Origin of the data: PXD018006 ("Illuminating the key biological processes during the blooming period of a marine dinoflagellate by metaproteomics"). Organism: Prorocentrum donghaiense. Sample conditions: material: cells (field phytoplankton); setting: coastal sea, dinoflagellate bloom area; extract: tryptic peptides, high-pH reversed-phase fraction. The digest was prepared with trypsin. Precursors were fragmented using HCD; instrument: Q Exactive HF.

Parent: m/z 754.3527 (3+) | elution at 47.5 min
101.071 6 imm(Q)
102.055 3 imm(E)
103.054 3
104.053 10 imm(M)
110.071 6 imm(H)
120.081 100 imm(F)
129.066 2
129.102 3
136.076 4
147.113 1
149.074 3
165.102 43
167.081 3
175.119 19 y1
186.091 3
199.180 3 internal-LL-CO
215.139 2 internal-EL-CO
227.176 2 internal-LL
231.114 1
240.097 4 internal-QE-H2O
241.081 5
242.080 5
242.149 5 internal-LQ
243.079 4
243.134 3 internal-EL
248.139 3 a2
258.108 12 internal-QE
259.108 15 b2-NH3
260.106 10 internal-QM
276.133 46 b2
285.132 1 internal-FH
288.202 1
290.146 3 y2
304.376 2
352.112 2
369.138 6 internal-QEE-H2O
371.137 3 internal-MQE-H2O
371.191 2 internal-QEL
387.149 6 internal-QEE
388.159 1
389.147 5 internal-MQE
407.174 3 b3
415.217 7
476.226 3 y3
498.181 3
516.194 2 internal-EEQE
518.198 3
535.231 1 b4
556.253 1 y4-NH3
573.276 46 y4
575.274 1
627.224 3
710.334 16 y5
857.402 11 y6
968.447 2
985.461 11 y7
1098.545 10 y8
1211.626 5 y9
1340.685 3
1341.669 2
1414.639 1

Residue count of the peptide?
The peptide is 17 residues long.

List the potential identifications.
* FQMQEEQELLQFHPWDR: secure

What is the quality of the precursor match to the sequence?
m/z calculated: 754.3530. Resulting error: -0.4 ppm.